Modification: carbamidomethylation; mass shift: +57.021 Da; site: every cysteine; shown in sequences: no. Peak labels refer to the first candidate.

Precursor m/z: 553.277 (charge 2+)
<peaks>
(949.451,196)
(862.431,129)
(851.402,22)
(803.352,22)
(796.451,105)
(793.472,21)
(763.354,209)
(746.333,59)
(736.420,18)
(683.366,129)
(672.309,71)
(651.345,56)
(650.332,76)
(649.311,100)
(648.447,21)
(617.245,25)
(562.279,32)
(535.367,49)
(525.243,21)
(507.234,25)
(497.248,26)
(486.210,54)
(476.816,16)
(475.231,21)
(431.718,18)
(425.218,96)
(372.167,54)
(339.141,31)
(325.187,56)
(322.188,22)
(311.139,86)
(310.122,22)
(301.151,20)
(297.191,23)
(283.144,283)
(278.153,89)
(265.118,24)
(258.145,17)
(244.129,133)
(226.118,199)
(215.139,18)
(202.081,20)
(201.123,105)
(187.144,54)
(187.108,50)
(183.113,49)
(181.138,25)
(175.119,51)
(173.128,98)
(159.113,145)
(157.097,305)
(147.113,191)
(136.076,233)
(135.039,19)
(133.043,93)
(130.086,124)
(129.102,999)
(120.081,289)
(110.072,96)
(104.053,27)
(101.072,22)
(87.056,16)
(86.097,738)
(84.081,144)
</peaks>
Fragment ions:
147.113  y1
278.153  y2
425.218  y3
562.279  y4
649.311  y5
763.354  y6
862.431  y7
431.718  y7(2+)
949.451  y8
475.231  y8(2+)
157.097  b1
244.129  b2
130.086  y1-NH3
746.333  y6-NH3
226.118  b2-H2O
325.187  b3-H2O
129.102  a1
159.113  SV-CO internal
187.108  SV internal
202.081  NS internal
301.151  SVN internal
339.141  NSH internal
372.167  SHF internal
486.210  NSHF internal
84.081  K-NH3 immonium
86.097  L/I immonium
87.056  N immonium
104.053  M immonium
110.072  H immonium
120.081  F immonium
Candidate peptides:
#1 [Carbamyl]-LSVNSHFMK: firm
Calculated monoisotopic mass: 1104.5386 Da | Backbone bonds with an ion: 8 of 8 | Taxon: Homo sapiens | Neutral mass: 1104.539 Da | Stretches of unproven order: none

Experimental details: Material from Homo sapiens was analysed. The sample: material: cultured cells; fraction: HILIC fraction 10. Digest: trypsin. The method of fragmentation was HCD.